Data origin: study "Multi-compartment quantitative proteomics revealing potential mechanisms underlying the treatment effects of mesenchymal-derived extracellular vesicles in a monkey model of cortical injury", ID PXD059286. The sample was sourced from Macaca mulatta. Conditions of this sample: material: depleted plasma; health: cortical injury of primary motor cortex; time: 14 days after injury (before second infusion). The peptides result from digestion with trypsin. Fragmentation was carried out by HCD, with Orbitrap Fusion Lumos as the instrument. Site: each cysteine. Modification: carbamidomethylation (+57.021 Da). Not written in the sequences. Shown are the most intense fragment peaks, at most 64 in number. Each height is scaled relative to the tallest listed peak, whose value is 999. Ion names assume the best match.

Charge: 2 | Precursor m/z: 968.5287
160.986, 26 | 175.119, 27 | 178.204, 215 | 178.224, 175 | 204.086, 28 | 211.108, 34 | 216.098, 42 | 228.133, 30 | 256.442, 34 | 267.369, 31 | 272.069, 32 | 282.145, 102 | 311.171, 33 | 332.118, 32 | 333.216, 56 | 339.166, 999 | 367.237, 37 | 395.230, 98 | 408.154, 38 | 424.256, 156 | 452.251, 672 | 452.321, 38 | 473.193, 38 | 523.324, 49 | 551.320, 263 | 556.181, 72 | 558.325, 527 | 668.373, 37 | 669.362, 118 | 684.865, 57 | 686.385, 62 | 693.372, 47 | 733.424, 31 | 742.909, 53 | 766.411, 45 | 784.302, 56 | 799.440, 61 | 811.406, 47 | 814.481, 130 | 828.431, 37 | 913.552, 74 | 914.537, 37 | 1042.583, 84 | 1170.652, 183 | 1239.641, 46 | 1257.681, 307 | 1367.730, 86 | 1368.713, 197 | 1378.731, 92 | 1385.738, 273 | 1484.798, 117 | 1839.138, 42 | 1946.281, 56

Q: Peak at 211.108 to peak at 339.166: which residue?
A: The residue matching the gap of 128.058 is glutamine (Q), residue mass 128.059.

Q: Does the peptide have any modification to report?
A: Reportable modification: yes; cyclisation to pyroglutamate on the N-terminus.

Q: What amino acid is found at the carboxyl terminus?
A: Lysine, K.

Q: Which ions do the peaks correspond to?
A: 333.216 y3 +SVK, 558.325 y6 +PGA, 686.385 y7 +Q, 814.481 y8 +K, 913.552 y9 +V, 1042.583 y10 +E, 1170.652 y12 +GA, 1257.681 y13 +S, 1385.738 y14 +Q, 693.372 y14(2+), 1484.798 y15 +V, 742.909 y15(2+), 211.108 b2 +[-17.0265]-QV, 339.166 b3 +Q, 452.251 b4 +L, 551.320 b5 +V, 766.411 b7 +QS, 1378.731 b13, 668.373 y7-H2O, 669.362 y7-NH3, 1367.730 y14-H2O, 1368.713 y14-NH3, 684.865 y14-NH3(2+), 311.171 a3, 424.256 a4, 523.324 a5, 216.098 int. QS, 228.133 int. VQ

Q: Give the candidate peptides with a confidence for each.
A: [-17.0265]-QVQLVQSGAEVKQPGASVK - 99%

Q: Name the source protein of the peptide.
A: IGHV7-114*01 (IGHV7-114, A0AA48P8F5), residues 20 to 38 (not unique: other genes encoding it, 1).

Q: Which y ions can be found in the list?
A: y3, y6, y7, y8, y9, y10, y12, y13, y14 and y15.

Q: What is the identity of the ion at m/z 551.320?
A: The ion b5 gives the peak at m/z 551.320; it corresponds to the first 5 residues (QVQLV), charge 1+.

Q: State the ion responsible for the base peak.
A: m/z 339.166 represents b3, namely the first 3 residues (QVQ), charge 1+.